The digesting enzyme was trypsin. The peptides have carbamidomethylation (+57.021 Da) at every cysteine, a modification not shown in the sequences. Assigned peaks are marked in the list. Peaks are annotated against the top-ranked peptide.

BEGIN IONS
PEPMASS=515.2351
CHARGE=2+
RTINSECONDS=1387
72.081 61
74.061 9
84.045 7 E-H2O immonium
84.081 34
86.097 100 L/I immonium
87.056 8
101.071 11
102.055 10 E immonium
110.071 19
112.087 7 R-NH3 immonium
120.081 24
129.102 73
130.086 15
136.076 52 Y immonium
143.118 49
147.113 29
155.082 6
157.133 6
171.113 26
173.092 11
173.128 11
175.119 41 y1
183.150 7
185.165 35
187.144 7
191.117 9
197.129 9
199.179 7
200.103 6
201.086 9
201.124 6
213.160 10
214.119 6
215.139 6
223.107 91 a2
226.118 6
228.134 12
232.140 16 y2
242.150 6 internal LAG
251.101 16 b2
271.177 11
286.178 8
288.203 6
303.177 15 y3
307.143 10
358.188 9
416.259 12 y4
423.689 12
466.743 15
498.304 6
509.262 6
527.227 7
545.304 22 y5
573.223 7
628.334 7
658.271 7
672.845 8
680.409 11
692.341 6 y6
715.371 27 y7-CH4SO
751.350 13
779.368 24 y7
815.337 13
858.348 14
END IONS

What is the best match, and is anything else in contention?
SYSM(+15.99)ELAGR
Probability: 99%
Lower-ranked matches: n/a

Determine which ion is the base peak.
m/z 86.097 is due to L/I immonium, that is, the immonium ion of leucine or isoleucine.

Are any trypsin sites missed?
Missed sites: 0.